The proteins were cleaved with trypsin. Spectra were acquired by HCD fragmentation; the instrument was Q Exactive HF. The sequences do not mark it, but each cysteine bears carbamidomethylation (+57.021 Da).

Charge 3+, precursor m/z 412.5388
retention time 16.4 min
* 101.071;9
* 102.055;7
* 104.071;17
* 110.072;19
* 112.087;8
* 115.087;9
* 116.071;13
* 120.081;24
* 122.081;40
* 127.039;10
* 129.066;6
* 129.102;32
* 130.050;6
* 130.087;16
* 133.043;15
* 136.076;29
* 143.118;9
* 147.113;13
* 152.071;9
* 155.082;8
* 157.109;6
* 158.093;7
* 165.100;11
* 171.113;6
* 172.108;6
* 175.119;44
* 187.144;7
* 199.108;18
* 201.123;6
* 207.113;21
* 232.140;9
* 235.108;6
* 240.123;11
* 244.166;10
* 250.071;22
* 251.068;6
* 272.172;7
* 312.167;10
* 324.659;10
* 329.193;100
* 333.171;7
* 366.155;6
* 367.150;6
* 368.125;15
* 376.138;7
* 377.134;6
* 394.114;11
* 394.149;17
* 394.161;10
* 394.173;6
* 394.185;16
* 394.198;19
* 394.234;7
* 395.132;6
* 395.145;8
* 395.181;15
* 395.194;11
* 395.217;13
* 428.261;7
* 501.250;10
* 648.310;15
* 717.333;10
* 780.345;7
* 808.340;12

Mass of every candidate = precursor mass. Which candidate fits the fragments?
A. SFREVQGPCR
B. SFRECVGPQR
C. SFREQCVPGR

Option C: SFREQCVPGR.

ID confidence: 0.99
Peak identities: 175.119 -> y1; 232.140 -> y2; 329.193 -> y3; 165.100 -> y3^2; 428.261 -> y4; 501.250 -> y8^2; 235.108 -> b2; 648.310 -> b5; 324.659 -> b5^2; 808.340 -> b6; 157.109 -> y1-H2O; 158.093 -> y1-NH3; 312.167 -> y3-NH3; 207.113 -> a2; 780.345 -> a6; 101.071 -> Q immonium; 102.055 -> E immonium; 112.087 -> R-NH3 immonium; 120.081 -> F immonium; 133.043 -> C(cam) immonium